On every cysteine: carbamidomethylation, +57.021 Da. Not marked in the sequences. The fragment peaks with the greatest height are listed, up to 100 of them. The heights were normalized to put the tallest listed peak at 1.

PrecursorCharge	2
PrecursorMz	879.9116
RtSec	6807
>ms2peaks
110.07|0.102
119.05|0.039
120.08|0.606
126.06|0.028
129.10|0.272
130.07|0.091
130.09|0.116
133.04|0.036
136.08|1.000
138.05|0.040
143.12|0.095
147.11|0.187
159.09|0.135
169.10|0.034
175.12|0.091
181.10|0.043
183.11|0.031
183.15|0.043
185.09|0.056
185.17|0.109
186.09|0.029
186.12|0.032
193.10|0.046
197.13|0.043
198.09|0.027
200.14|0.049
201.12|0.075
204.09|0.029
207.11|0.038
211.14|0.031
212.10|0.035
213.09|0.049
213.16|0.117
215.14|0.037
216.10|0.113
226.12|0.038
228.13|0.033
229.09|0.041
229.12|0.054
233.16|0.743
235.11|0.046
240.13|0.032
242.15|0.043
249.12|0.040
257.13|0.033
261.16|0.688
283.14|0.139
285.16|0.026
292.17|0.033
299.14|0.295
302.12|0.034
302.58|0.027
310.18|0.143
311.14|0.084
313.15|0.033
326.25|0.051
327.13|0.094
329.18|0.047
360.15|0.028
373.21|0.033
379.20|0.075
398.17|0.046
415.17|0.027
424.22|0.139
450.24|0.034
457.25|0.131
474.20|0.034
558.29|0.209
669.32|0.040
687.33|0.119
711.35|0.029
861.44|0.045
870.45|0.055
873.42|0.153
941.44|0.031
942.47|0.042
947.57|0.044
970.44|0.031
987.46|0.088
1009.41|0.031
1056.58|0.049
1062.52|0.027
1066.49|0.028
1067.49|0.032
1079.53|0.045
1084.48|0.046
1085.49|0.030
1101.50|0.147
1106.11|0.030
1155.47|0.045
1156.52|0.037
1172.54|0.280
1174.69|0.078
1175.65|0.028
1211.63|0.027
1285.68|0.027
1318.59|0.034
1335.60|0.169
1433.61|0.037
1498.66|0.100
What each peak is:
- imm F, 120.08
- y1-H2O, 129.10
- y1-NH3, 130.09
- imm Y, 136.08
- y1, 147.11
- imm W, 159.09
- internal-AN, 186.09
- internal-YA-CO, 207.11
- internal-NN, 229.09
- a2, 233.16
- internal-YA, 235.11
- internal-TF, 249.12
- b2, 261.16
- internal-FY-CO, 283.14
- y2-H2O, 292.17
- internal-YY-CO, 299.14
- y2, 310.18
- internal-FY, 311.14
- internal-YY, 327.13
- internal-YYA, 398.17
- internal-NNW, 415.17
- b3, 424.22
- y3, 457.25
- internal-FYY, 474.20
- y4, 558.29
- y5-H2O, 669.32
- y5, 687.33
- y6, 873.42
- y7-NH3, 970.44
- y7, 987.46
- y8-NH3, 1084.48
- y8, 1101.50
- y9, 1172.54
- y10, 1335.60
- y11, 1498.66
Sequence: LFYYANNWETFYK, probability 99%
Modified residues: none
Calculated monoisotopic mass: 1757.8090 Da
Precursor error: -0.2 ppm
Intensity explained: 69%
Bond coverage: 11 of 12
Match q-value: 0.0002
Precursor neutral mass: 1757.809 Da
Residues the ladder does not order: L1-F2

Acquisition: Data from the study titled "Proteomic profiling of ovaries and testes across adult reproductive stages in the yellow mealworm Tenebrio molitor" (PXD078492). Species sampled: Tenebrio molitor. Recorded for this sample: material: ovary; time: 1 days post-eclosion. The proteins were cleaved with trypsin. Fragmentation: HCD; instrument: Q Exactive HF.